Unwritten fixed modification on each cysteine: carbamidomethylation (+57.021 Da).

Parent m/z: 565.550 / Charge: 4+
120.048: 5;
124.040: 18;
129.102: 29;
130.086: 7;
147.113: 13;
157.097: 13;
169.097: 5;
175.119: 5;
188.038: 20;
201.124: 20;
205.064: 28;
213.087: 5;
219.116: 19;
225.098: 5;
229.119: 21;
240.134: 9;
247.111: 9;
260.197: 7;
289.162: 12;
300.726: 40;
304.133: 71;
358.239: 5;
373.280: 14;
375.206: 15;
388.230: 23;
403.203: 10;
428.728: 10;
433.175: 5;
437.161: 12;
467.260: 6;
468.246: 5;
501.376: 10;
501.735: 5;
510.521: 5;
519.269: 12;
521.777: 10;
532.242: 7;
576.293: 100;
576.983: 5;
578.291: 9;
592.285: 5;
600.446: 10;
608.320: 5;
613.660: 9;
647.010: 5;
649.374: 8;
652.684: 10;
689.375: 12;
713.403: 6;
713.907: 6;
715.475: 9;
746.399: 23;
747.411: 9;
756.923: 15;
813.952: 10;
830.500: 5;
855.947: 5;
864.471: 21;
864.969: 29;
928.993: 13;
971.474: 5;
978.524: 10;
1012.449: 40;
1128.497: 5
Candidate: VGM(ox)VETNSQDRPVDDVKIIK
ID confidence: 90%
Molecular formula: C95H163N27O34S
Calculated monoisotopic mass: 2258.1576 Da
Share of listed intensity explained: 46%
Order taken from the database: V1-G2, D10-V13
Assigned peaks: a2 = 129.102 | y1-17 = 130.086 | y1 = 147.113 | b2 = 157.097 | b3-64 = 240.134 | y2 = 260.197 | y5^2+ = 300.726 | b3 = 304.133 | y6^2+ = 358.239 | y3 = 373.280 | a4 = 375.206 | b4 = 403.203 | GM(ox)VE internal = 433.175 | b5-64 = 468.246 | y4 = 501.376 | b5 = 532.242 | y5 = 600.446 | y11^2+ = 649.374 | y17^3+ = 652.684 | y12^2+ = 713.403 | y12^2+ isotope = 713.907 | y6 = 715.475 | y13^2+ = 756.923 | y14^2+ = 813.952 | y7 = 830.500 | y15-17^2+ = 855.947 | y15^2+ = 864.471 | y15^2+ isotope = 864.969 | y16^2+ = 928.993 | y17^2+ = 978.524

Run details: The specimen is from Homo sapiens. The proteins were cleaved with trypsin. Peptides were fragmented with HCD.